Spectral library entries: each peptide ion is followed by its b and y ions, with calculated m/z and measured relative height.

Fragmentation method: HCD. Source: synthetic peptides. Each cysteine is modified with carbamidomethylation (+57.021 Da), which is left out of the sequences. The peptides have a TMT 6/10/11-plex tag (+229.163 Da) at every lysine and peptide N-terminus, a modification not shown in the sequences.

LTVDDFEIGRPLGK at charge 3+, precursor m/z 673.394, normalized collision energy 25
322.221  11.0 = y4++
343.254  13.0 = b1
376.276  6.0 = y1
433.297  9.0 = y2
444.302  4.0 = b2
485.324  37.0 = y7++
543.370  3.0 = b3
546.381  3.0 = y3
623.379  100.0 = y9++
643.434  41.0 = y4
658.397  35.0 = b4
680.893  38.0 = y10++
688.375  46.0 = b10++
738.406  5.0 = y11++
773.424  46.0 = b5
787.941  4.0 = y12++
793.443  2.0 = b12++
821.954  2.0 = b13++
838.464  24.0 = y13++
920.493  2.0 = b6
1049.535  21.0 = b7
1375.742  2.0 = b10

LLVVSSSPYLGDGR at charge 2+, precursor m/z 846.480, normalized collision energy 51
175.119  21.0 = y1
232.140  85.0 = y2
343.254  100.0 = b1
347.167  2.0 = y3
404.189  3.0 = y4
456.338  68.0 = b2
517.273  3.0 = y5
555.407  42.0 = b3
654.475  13.0 = b4
741.507  6.0 = b5
777.389  3.0 = y7
828.539  1.0 = b6

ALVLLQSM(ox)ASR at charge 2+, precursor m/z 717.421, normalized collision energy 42
175.119  89.0 = y1
262.151  15.0 = y2
301.207  95.0 = b1
333.188  22.0 = y3
414.291  91.0 = b2
513.360  100.0 = b3
626.444  95.0 = b4
739.528  39.0 = b5
867.586  10.0 = b6
954.619  4.0 = b7

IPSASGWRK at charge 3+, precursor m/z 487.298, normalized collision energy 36
343.254  37.0 = b1
359.732  1.0 = y3++
376.276  19.0 = y1
388.242  1.0 = y4++
431.758  1.0 = y5++
467.277  2.0 = y6++
510.793  2.0 = y7++
527.339  6.0 = b3
542.809  3.0 = b8++
559.319  100.0 = y8++
598.376  8.0 = b4
685.408  5.0 = b5
742.430  9.0 = b6
928.509  1.0 = b7
1020.579  2.0 = y7
1117.632  6.0 = y8

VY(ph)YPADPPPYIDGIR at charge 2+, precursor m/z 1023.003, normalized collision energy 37
175.119  8.0 = y1
329.239  22.0 = b1
345.224  45.0 = y3
460.251  2.0 = y4
572.268  20.0 = b2
735.332  17.0 = b3
832.384  1.0 = b4
833.452  4.0 = y7
903.422  5.0 = b5
930.504  4.0 = y8
1018.448  41.0 = b6
1027.557  100.0 = y9
1310.674  1.0 = y12

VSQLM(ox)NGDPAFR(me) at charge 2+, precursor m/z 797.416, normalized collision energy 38
189.135  14.0 = y1
329.239  13.0 = b1
336.203  1.0 = y2
416.271  7.0 = b2
504.293  100.0 = y4
544.329  13.0 = b3
657.413  11.0 = b4
676.341  11.0 = y6
790.384  2.0 = y7
804.449  1.0 = b5
1090.540  1.0 = b8

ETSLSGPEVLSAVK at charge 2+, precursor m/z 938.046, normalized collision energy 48
359.213  100.0 = b1
376.276  75.0 = y1
460.260  61.0 = b2
475.344  23.0 = y2
546.381  14.0 = y3
547.292  94.0 = b3
633.413  20.0 = y4
660.377  35.0 = b4
746.497  7.0 = y5
747.409  28.0 = b5
804.430  29.0 = b6
845.566  2.0 = y6
901.483  3.0 = b7
1030.525  19.0 = b8
1071.661  1.0 = y8
1129.594  5.0 = b9
1242.678  2.0 = b10

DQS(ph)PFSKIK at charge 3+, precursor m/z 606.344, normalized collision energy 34
345.197  11.0 = b1
376.276  12.0 = y1
423.812  5.0 = y3++
467.328  11.0 = y4++
473.256  4.0 = b2
489.360  6.0 = y2
540.863  2.0 = y5++
589.389  100.0 = y6++
672.888  2.0 = y7++
721.378  2.0 = b8++
736.918  2.0 = y8++

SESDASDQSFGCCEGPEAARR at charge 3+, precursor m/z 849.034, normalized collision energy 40
175.119  59.0 = y1
237.151  19.0 = y4++
317.202  16.0 = b1
331.220  3.0 = y2
350.198  7.0 = y6++
378.709  37.0 = y7++
402.257  3.0 = y3
443.230  4.0 = y8++
446.245  22.0 = b2
473.294  10.0 = y4
523.246  4.0 = y9++
533.277  12.0 = b3
602.337  2.0 = y5
603.261  3.0 = y10++
631.772  9.0 = y11++
648.304  100.0 = b4
699.390  4.0 = y6
705.306  6.0 = y12++
719.341  37.0 = b5
748.822  6.0 = y13++
756.411  16.0 = y7
806.373  30.0 = b6
812.851  35.0 = y14++
885.454  3.0 = y8
913.881  2.0 = y16++
921.400  84.0 = b7
949.399  19.0 = y17++
1045.484  4.0 = y9
1049.458  23.0 = b8
1050.429  9.0 = y19++
1136.490  15.0 = b9
1185.992  6.0 = b20++
1262.536  4.0 = y11
1283.559  3.0 = b10
1340.580  6.0 = b11

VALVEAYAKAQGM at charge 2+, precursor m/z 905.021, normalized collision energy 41
150.058  2.0 = y1
329.239  71.0 = b1
400.276  100.0 = b2
513.360  74.0 = b3
612.428  32.0 = b4
702.437  13.0 = b9++
737.955  4.0 = b10++
741.471  40.0 = b5
763.433  17.0 = y5
801.985  3.0 = b11++
812.508  30.0 = b6
834.471  13.0 = y6
975.571  13.0 = b7
997.534  6.0 = y7
1046.608  9.0 = b8
1068.571  7.0 = y8
1197.614  5.0 = y9
1296.682  3.0 = y10
1409.766  1.0 = y11
1480.803  2.0 = y12

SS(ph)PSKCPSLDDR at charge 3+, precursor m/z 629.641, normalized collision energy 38
175.119  60.0 = y1
290.146  100.0 = y2
317.202  9.0 = b1
405.173  3.0 = y3
484.201  10.0 = b2
513.275  3.0 = b5++
593.291  5.0 = b6++
610.319  4.0 = y8++
653.835  2.0 = y9++
685.333  2.0 = b8++
702.361  60.0 = y10++
799.388  12.0 = b10++
856.902  4.0 = b11++
862.372  3.0 = y7

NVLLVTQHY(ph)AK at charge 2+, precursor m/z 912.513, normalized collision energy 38
344.213  61.0 = b1
376.276  64.0 = y1
443.282  74.0 = b2
447.313  32.0 = y2
528.758  3.0 = y6++
556.366  100.0 = b3
669.450  80.0 = b4
689.360  7.0 = b9++
690.343  26.0 = y3
768.518  46.0 = b5
827.401  33.0 = y4
869.566  16.0 = b6
997.624  13.0 = b7
1056.508  34.0 = y6
1134.683  8.0 = b8
1155.576  15.0 = y7
1268.660  11.0 = y8
1381.744  6.0 = y9

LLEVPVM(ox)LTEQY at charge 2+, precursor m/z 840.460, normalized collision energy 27
182.081  4.0 = y1
310.140  16.0 = y2
343.254  2.0 = b1
439.182  3.0 = y3
456.338  3.0 = b2
585.381  18.0 = b3
653.314  2.0 = y5
684.449  100.0 = b4
781.502  2.0 = b5
880.570  33.0 = b6
996.471  7.0 = y8
1027.606  26.0 = b7
1140.690  20.0 = b8
1241.738  13.0 = b9
1370.780  17.0 = b10

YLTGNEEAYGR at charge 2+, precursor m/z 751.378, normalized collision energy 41
175.119  63.0 = y1
232.140  19.0 = y2
393.234  100.0 = b1
395.204  14.0 = y3
466.241  69.0 = y4
506.318  46.0 = b2
595.283  34.0 = y5
607.365  27.0 = b3
664.387  26.0 = b4
724.326  8.0 = y6
778.430  40.0 = b5
838.369  6.0 = y7
895.390  23.0 = y8
907.472  46.0 = b6
996.438  34.0 = y9
1036.515  42.0 = b7
1107.552  13.0 = b8
1109.522  35.0 = y10